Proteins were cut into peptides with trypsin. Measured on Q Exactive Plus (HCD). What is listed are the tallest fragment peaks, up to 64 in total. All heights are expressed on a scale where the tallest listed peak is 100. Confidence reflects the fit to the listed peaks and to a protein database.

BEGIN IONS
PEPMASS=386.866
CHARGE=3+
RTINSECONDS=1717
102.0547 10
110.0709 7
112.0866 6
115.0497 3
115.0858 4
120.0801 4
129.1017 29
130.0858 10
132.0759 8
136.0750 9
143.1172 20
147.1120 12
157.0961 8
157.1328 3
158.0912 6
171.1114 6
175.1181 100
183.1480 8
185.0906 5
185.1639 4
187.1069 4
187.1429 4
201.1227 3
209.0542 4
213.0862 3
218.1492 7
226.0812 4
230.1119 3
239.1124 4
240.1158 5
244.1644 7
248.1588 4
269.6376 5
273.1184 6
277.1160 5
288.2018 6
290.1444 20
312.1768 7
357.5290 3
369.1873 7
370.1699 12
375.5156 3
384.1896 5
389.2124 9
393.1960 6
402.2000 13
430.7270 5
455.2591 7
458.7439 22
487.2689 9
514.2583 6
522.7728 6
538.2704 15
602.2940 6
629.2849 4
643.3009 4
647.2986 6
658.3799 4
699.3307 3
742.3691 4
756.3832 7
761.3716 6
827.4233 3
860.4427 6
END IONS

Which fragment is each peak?
175.1181 (y1+), 290.1444 (y2+), 389.2124 (y3+), 647.2986 (y5+), 402.2000 (y6++), 458.7439 (y7++), 522.7728 (y8++), 158.0912 (y1-NH3+), 273.1184 (y2-NH3+), 629.2849 (y5-H2O+), 393.1960 (y6-H2O++), 514.2583 (y8-NH3++), 226.0812 (b2-NH3+), 102.0547 (immonium E), 112.0866 (immonium R-NH3)

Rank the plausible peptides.
NQLREEVDR [confident, 99%]

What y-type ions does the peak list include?
y1, y2, y3, y5, y6, y7 and y8.

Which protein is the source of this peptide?
RNA polymerase-binding transcription factor DksA (dksA, Q9KUC6), residues 46 to 54.

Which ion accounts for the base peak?
The peak at m/z 175.1181 belongs to y1+, i.e. the last residue (R), charge 1+.